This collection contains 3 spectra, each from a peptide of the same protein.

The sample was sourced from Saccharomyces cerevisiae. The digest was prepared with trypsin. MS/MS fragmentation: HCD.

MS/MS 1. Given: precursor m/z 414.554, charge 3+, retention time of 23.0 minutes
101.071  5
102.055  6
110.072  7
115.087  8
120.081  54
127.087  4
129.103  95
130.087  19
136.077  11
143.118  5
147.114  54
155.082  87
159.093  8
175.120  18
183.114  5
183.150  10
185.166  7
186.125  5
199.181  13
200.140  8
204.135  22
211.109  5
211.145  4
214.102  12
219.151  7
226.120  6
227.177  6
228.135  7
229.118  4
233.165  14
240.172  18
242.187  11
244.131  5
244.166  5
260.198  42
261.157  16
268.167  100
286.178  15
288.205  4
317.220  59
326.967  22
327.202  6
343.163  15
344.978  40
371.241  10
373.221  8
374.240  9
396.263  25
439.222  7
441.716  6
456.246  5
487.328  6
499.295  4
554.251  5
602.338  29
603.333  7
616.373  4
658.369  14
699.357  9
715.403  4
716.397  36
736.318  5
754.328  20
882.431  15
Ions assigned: 147.114 -> y1, 439.222 -> y3, 554.251 -> y4, 754.328 -> y6, 882.431 -> y7, 441.716 -> y7++, 129.103 -> y1-H2O, 130.087 -> y1-NH3, 211.109 -> y3-H2O++, 736.318 -> y6-H2O, 219.151 -> a2, 102.055 -> imm E, 120.081 -> imm F, 136.077 -> imm Y
Interpretation: VFIKAEDYEK, probability 0.99

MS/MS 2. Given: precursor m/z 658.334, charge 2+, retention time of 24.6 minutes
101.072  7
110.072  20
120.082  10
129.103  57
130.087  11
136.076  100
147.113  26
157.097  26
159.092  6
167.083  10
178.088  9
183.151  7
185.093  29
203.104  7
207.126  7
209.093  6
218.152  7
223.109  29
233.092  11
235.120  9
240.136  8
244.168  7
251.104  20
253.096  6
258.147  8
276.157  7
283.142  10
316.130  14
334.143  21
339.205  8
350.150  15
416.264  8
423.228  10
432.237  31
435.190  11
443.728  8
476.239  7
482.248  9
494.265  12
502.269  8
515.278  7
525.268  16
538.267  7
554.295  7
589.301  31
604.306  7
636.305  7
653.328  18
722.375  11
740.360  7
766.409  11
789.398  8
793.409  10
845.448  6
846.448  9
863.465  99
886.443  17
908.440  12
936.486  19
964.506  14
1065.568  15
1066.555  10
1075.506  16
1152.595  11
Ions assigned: 147.113 -> y1, 525.268 -> y4, 653.328 -> y5, 766.409 -> y6, 863.465 -> y7, 432.237 -> y7++, 964.506 -> y8, 1065.568 -> y9, 1152.595 -> y10, 251.104 -> b2, 129.103 -> y1-H2O, 130.087 -> y1-NH3, 636.305 -> y5-NH3, 845.448 -> y7-H2O, 423.228 -> y7-H2O++, 233.092 -> b2-H2O, 334.143 -> b3-H2O, 435.190 -> b4-H2O, 223.109 -> a2, 185.093 -> internal TT-H2O, 203.104 -> internal TT, 339.205 -> internal PLQ, 554.295 -> internal PLQNT, 101.072 -> imm Q, 136.076 -> imm Y
Interpretation: YSTTPLQNTYK, probability 0.99
Looks chimeric with: GDSM(+15.99)DAEVAFEK (2+), giving 276.157 -> y2, 494.265 -> y4, 722.375 -> y6, 793.409 -> y7, 908.440 -> y8

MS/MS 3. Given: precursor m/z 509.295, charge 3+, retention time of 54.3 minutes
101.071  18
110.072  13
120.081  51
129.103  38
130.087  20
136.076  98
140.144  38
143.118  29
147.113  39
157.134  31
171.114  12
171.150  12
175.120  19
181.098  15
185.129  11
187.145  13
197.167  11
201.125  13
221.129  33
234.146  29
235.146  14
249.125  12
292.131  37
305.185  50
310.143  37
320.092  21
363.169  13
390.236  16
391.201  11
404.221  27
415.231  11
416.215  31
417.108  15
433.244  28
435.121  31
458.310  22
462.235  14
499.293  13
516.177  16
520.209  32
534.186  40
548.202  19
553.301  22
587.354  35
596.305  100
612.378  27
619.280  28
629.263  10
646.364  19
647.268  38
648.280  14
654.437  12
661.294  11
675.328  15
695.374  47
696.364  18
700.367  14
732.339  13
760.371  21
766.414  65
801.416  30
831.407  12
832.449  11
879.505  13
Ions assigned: 147.113 -> y1, 390.236 -> y4, 553.301 -> y5, 700.367 -> y6, 801.416 -> y7, 499.293 -> b4, 612.378 -> b5, 129.103 -> y1-H2O, 130.087 -> y1-NH3, 101.071 -> imm Q, 120.081 -> imm F, 136.076 -> imm Y
Interpretation: KLQEIITFYSGVK, probability 0.99

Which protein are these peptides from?
RNA-binding protein RMD9, mitochondrial (RMD9, P53140).

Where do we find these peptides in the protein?
YSTTPLQNTYK (100-110), VFIKAEDYEK (297-306), KLQEIITFYSGVK (428-440).

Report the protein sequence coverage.
Covered residues: 34/646 (5%).